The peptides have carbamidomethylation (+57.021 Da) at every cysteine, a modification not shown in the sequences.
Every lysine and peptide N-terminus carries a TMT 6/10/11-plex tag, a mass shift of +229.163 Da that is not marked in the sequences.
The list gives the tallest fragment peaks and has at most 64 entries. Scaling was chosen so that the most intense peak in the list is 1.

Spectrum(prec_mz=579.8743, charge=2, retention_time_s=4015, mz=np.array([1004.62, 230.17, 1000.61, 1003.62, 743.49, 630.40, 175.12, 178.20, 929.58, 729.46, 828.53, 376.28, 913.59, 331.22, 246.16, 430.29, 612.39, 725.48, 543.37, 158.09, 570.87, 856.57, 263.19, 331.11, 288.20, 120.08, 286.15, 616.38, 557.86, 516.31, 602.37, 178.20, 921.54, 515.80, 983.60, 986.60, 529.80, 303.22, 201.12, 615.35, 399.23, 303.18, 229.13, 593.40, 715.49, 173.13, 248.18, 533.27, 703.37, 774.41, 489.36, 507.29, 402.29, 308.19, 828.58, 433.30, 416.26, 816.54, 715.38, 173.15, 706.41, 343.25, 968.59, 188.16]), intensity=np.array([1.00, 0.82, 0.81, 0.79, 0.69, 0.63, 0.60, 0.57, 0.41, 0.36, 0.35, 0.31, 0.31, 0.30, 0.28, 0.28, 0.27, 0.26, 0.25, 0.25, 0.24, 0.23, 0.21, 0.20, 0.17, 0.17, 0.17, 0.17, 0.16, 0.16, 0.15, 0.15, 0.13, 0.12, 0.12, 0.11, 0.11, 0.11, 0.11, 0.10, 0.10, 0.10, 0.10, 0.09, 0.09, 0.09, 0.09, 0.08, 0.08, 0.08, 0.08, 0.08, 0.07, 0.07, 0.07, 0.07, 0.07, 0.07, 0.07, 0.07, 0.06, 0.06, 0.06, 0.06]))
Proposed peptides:
- TLVSLLGAR (50%)
- SLLSILQR (40%)
- TVLSLLGAR (10%)
Fragment annotation for the first candidate:
| m/z | ion |
|---|---|
| 158.09 | y1-NH3 |
| 175.12 | y1 |
| 229.13 | y2-NH3 |
| 230.17 | tag ion |
| 246.16 | y2 |
| 286.15 | y3-NH3 |
| 303.18 | y3 |
| 303.22 | a1 |
| 331.22 | b1 |
| 399.23 | y4-NH3 |
| 416.26 | y4 |
| 543.37 | b3 |
| 570.87 | precursor-H2O 2+ |
| 612.39 | b4-H2O |
| 616.38 | y6 |
| 630.40 | b4 |
| 715.49 | a5 |
| 725.48 | b5-H2O |
| 743.49 | b5 |
| 828.53 | y8 |
| 856.57 | b6 |
| 913.59 | b7 |

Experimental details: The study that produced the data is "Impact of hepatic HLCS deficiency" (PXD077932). Organism: Mus musculus. The sample: run type: fraction series; material: liver; genotype: Hlcs floxed; time: 24 h fasted; tmt mix: eGFP-injected control and iCre-injected Hlcs liver knockout; fraction: 23. Enzyme: trypsin. Setup: Orbitrap Fusion Lumos, HCD.